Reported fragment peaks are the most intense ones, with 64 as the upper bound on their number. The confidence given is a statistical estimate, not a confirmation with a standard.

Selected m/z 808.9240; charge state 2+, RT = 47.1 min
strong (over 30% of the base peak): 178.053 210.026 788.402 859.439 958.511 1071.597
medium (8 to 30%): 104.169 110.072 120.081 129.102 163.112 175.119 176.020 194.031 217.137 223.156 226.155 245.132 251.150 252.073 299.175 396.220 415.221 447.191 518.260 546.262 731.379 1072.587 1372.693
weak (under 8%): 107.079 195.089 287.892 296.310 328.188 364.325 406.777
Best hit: MLSDVLVAGGNSQVAR
Certainty: very high, 99%
Other possibilities: none
Modifications: none | Elemental formula: C67H117N21O23S | Theoretical neutral mass: 1615.8352 Da | Cleavages seen: 8 of 15
Assignments: y1 = 175.119, a2 = 217.137, b2 = 245.132, internal DVL = 328.188, internal LSDV = 415.221, b4 = 447.191, b5 = 546.262, y7 = 731.379, y8 = 788.402, y9 = 859.439, y10 = 958.511, y11 = 1071.597

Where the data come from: Cleaved with trypsin. Spectra from Q Exactive, fragmentation method HCD.